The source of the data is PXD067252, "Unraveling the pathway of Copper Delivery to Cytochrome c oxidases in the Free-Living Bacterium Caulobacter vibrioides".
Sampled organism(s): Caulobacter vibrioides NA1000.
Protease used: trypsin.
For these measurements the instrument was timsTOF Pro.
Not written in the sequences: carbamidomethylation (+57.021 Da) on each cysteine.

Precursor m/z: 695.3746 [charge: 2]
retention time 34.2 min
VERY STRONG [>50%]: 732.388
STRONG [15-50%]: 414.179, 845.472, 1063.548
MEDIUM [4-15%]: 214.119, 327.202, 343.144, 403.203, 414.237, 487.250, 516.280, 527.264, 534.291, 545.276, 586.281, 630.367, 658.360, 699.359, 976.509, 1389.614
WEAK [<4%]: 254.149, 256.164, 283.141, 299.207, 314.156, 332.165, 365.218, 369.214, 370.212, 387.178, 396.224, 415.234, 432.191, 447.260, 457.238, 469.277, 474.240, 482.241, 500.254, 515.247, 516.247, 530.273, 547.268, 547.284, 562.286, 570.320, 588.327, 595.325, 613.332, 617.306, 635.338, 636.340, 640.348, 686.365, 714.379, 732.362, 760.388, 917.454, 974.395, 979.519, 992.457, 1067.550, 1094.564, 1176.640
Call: AAALSMIPTSTGAAK [near certain]
Modifications: none
Monoisotopic mass: 1388.7334 Da
From protein: Glyceraldehyde 3-phosphate dehydrogenase (CCNA_03358, A0A0H3CEP3)
Residues: 201-215
Precursor neutral mass: 1388.735 Da
Residues whose order the peaks leave open: T11-K15
Peak assignments:
  214.119 b3
  256.164 AAL internal
  299.207 a4
  314.156 LSM-H2O internal
  327.202 b4
  332.165 LSM internal
  396.224 b5-H2O
  403.203 ALSM internal
  414.237 b5
  447.260 y5
  515.247 PTSTGA internal
  516.280 y6-H2O
  527.264 b6-H2O
  534.291 y6
  545.276 b6
  630.367 a7
  635.338 y7
  640.348 b7-H2O
  658.360 b7
  686.365 prec-H2O++
  714.379 y8-H2O
  732.388 y8
  845.472 y9
  976.509 y10
  1063.548 y11
  1176.640 y12